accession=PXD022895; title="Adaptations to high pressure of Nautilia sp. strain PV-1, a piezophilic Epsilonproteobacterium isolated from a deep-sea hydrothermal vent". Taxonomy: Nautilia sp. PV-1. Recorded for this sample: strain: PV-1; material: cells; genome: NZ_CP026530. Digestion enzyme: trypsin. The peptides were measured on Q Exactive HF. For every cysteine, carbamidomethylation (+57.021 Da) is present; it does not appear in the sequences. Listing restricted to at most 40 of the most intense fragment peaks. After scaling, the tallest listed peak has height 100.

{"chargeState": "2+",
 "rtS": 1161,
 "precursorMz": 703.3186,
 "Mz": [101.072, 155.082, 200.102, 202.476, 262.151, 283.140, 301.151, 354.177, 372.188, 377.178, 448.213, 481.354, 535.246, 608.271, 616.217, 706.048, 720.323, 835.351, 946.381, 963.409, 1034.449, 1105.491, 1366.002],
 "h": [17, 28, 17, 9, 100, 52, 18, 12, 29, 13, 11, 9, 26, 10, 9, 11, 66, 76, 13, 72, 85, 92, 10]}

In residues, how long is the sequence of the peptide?
It contains 14 residues.

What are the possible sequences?
ATQAAQDGQSADSR
How sure: confident

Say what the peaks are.
y2+ 262.151 | y11+ 1105.491 | y10+ 1034.449 | y8+ 835.351 | y9+ 963.409 | y7+ 720.323 | b3-H2O+ 283.140 | b4+ 372.188 | b2-H2O+ 155.082 | y5+ 535.246 | b3+ 301.151 | immonium Q 101.072 | QA internal 200.102 | y9-NH3+ 946.381 | y3+ 377.178 | b4-H2O+ 354.177 | y4+ 448.213 | y12-H2O++ 608.271